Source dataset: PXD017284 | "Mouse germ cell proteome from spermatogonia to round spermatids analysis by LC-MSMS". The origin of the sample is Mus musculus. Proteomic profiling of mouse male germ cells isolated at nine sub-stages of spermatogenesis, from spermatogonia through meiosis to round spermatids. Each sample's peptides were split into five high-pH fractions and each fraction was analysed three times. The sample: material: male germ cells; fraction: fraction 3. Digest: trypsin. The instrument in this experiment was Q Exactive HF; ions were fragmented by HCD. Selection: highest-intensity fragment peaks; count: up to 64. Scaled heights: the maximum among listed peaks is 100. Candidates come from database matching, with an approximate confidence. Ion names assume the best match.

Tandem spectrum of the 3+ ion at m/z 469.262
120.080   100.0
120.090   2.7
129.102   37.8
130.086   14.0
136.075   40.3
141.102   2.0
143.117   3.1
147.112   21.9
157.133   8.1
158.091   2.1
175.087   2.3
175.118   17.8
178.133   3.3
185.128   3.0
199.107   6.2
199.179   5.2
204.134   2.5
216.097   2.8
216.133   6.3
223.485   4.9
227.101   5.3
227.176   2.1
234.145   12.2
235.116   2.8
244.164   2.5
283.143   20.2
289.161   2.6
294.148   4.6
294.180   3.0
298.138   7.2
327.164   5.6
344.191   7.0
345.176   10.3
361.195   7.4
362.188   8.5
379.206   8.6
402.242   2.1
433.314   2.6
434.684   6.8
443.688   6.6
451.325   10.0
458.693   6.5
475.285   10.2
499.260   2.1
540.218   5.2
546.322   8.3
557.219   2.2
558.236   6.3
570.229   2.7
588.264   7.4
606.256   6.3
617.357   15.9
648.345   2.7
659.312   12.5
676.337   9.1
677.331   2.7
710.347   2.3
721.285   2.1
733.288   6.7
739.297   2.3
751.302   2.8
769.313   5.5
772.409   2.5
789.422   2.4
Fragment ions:
y_1 +K 147.112
y_2 +S 234.145
y_4 +IQ 475.285
y_5 +A 546.322
y_6 +A 617.357
b_3 +QLH 379.206
b_6 +PEA 676.337
b_7 +I 789.422
y_1-H2O 129.102
y_1-NH3 130.086
y_2-H2O 216.133
y_3-H2O 344.191
y_3-NH3 345.176
b_3-H2O 361.195
b_5-H2O++ 294.148
b_6-NH3 659.312
a_6 648.345
int(PEA) 298.138
Ranking:
1. QLHPEAIAAIQSK [very high]
Mods: none
Intensity explained: 36%
Source protein: Microspherule protein 1 (Mcrs1, Q99L90)
Protein positions: 194-206
Precursor neutral mass: 1404.764 Da